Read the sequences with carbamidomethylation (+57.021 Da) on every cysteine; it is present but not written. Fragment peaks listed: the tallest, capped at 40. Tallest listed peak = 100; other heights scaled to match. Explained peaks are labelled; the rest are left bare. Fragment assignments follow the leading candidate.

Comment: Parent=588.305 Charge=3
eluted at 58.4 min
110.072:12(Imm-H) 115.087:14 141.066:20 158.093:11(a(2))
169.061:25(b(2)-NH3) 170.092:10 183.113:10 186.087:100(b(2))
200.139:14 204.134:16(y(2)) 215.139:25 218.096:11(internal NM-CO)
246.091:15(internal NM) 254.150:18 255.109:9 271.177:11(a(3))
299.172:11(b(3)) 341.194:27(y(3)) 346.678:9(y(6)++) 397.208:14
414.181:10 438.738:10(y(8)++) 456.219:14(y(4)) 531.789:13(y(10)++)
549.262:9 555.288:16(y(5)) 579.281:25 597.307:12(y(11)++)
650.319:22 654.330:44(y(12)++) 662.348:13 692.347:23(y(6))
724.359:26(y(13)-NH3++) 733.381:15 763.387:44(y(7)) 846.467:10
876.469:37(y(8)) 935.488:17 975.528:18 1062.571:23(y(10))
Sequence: ANIR(cit)NMSVIAHVDHGK (0.95)
PTMs: citrullination on R4 | Theoretical neutral mass: 1761.8944 Da | Bonds covered: 12 of 15 | From protein: Elongation factor 2 (EEF2, P13639) | Location: 17-32 | Neutral mass: 1761.893 Da

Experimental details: Origin (species): Homo sapiens. Conditions of this sample: material: saliva; clinical group: healthy; fraction: 2. Proteins were digested with trypsin. Fragmentation type: HCD.